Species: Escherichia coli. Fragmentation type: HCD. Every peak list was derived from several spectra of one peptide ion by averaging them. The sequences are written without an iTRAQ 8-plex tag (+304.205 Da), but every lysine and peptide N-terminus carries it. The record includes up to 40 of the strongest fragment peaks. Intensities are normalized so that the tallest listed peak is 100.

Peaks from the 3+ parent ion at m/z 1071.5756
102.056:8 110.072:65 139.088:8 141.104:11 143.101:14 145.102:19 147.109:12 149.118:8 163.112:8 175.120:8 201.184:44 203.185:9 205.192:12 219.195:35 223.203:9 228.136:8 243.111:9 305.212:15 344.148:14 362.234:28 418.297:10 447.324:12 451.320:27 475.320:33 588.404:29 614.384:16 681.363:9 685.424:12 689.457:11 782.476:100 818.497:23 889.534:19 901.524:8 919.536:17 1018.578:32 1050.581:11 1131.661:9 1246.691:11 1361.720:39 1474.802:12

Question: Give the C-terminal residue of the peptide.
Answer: Lysine, written K.

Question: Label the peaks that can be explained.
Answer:
mz,ion
451.320,y1
614.384,y2
685.424,y3
782.476,y4
919.536,y5
1050.581,y6
362.234,b1
475.320,b2
588.404,b3
689.457,b4
818.497,b5
889.534,b6
1018.578,b7
1131.661,b8
1246.691,b9
1361.720,b10
1474.802,b11
447.324,a2
228.136,internal VQ
243.111,internal QN
344.148,internal LDD
102.056,immonium E
110.072,immonium H
305.212,intact tag

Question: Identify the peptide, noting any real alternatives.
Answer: GLLTEAELDDIFSVQNLMHPAYK [0.99]

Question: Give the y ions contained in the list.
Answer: y1, y2, y3, y4, y5 and y6.

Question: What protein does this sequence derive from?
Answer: Aspartate ammonia-lyase (aspA, P0AC38), residues 446 to 468.

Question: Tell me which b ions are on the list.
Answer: b1, b2, b3, b4, b5, b6, b7, b8, b9, b10 and b11.

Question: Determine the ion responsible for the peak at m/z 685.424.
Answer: The ion observed at m/z 685.424 is y3. It represents the last 3 residues (AYK), charge 1+.